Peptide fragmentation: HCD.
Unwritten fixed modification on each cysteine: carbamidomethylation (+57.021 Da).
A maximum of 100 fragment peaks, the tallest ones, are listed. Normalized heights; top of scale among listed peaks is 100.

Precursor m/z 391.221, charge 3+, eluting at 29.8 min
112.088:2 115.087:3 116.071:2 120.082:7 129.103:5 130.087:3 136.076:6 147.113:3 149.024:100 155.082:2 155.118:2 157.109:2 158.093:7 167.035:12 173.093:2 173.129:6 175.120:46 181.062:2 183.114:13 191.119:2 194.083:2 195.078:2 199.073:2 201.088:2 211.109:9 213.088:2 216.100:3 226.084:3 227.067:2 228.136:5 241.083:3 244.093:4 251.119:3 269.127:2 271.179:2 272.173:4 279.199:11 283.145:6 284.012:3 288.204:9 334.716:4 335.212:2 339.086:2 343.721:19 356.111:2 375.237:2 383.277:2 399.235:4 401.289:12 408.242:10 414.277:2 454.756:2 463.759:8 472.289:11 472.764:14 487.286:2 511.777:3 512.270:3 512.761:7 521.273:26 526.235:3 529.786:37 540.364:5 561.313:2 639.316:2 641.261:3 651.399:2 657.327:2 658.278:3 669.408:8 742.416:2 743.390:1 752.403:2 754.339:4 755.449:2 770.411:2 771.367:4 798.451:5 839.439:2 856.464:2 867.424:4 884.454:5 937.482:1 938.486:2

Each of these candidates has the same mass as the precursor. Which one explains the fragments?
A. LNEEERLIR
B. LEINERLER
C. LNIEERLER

Best fit: A
Matches among the b and y ions: 11 for A, 2 for B and 4 for C.

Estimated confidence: 99%
Marked peaks: imm. R-NH3 112.088, y1-H2O 157.109, y1-NH3 158.093, y1 175.120, b2-NH3 211.109, int. NE-CO 216.100, int. NE-H2O 226.084, b2 228.136, int. NE 244.093, y2-NH3 271.179, y4²⁺ 279.199, y2 288.204, y5-H2O²⁺ 334.716, y5²⁺ 343.721, y3-H2O 383.277, y6-H2O²⁺ 399.235, y3 401.289, y6²⁺ 408.242, y7-H2O²⁺ 463.759, y7²⁺ 472.764, y8-NH3²⁺ 521.273, y8²⁺ 529.786, y4-NH3 540.364, y5-NH3 669.408, b6-NH3 754.339, b6 771.367, y6-NH3 798.451, b7-NH3 867.424, b7 884.454